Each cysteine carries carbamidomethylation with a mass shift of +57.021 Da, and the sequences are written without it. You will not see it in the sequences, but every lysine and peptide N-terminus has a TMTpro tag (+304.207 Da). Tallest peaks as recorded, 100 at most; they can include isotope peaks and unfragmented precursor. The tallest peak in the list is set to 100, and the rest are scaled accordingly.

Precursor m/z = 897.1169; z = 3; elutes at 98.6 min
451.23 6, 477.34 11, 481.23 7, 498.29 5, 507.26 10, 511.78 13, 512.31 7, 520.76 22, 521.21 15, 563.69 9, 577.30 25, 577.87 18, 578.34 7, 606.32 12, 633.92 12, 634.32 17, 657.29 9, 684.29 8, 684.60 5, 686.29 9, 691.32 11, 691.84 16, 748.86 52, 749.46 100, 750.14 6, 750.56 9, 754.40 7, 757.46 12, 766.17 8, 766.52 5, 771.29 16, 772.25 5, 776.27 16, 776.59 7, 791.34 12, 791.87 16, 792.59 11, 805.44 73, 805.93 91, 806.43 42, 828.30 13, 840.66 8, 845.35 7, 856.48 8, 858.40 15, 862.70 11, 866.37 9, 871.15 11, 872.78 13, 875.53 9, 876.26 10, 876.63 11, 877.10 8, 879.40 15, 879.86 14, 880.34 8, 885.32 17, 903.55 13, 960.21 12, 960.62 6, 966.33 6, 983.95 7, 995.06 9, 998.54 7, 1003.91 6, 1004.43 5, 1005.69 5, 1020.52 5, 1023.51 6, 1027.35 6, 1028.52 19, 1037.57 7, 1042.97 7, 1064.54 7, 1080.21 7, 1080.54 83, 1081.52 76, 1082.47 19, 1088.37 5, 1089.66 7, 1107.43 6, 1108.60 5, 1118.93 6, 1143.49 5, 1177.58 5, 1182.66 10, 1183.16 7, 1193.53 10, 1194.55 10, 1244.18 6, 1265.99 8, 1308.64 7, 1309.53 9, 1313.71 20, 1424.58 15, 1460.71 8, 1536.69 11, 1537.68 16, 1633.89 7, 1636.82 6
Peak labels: 684.29: y7+; 771.29: y8+ +S; 1080.54: y11+ +PVL; 1193.53: y12+ +I; 1308.64: y13+ +D; 1536.69: y15+ +LD; 477.34: b2+ +GD; 606.32: b3+ +E; 520.76: b7++; 577.30: b8++ +I; 633.92: b9++ +L; 691.32: b10++ +D; 748.86: b11++ +D; 805.44: b12++ +I; 960.21: b15++ +PVL; 966.33: y10-NH3+; 875.53: a6+; 866.37: y9-H2O+ or b22-H2O+++; 903.55: b6+ or b14++; 772.25: y8+ iso1
Call: GDEPLSHILDDIPVLSGNGEHNG
Match confidence: confident
Runners-up: none in contention
Modified residues: only the fixed ones; Formula: C109[13C]7H182N30[15N]2O41; Precursor mass error: -1.0 ppm; Explained intensity: 28%; Cleavages seen: 10 of 22; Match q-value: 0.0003; Protein match: RdlB protein (KY5_2866c, A0A291Q8X5); Residues: 115-137; Organism: Streptomyces formicae; Measured neutral mass: 2688.329 Da; Stretches of unproven order: G1-D2, P4-H7, P13-L15, G17-G23

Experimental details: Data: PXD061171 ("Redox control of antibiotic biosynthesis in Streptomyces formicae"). The sample was obtained from Streptomyces formicae. The sample: material: whole-cell biomass; medium: SFM agar; time: 5 days growth. Protein cleavage by trypsin. Spectra were acquired by CID fragmentation; the instrument was Orbitrap Eclipse. Low-resolution MS/MS; allow 0.5 m/z on fragment masses.